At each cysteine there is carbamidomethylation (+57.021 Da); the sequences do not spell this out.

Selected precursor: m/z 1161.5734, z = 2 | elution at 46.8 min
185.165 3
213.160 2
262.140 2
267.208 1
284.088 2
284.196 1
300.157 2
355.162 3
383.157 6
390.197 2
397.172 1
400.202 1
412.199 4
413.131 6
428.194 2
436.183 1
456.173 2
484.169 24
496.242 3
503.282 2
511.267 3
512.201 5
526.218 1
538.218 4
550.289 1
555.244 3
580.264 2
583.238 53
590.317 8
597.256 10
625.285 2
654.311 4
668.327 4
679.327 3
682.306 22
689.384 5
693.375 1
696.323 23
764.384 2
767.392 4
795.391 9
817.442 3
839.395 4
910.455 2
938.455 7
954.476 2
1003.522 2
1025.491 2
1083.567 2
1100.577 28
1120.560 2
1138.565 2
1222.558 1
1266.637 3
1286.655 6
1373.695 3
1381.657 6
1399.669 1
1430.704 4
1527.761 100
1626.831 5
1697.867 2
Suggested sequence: IVN[-17.0265]GEEAVPGSWPWQVSLQDK
P(correct): 70%
Other contenders: none
Measured neutral mass: 2321.132 Da
Explained peaks: 185.165 [a2], 213.160 [b2], 262.140 [y2], 284.088 [N[-17.0265]GE internal], 300.157 [EAV internal], 383.157 [VN[-17.0265]GE internal], 390.197 [y3], 412.199 [PWQ internal], 413.131 [N[-17.0265]GEE internal], 428.194 [PGSW internal], 496.242 [b5], 503.282 [y4], 511.267 [PWQV internal], 590.317 [y5], 625.285 [b6], 668.327 [a7], 689.384 [y6], 696.323 [b7], 764.384 [y13 2+], 767.392 [a8], 795.391 [b8], 817.442 [y7], 1003.522 [y8], 1100.577 [y9], 1286.655 [y10], 1373.695 [y11], 1430.704 [y12], 1527.761 [y13], 1626.831 [y14], 1697.867 [y15]

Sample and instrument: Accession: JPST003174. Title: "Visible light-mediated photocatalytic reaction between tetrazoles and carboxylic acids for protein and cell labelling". The study develops a visible light-driven photocatalytic conversion of tetrazoles into nitrile imines that react with carboxylic acids in water, used to label carboxylic acid residues in proteins. Purified model proteins (bovine serum albumin, aldolase, chymotrypsinogen, glutathione S-transferase) and a control versus probe-treated sample were analysed by mass spectrometry to identify labelled sites. The protease used was trypsin. Fragmentation was done with HCD.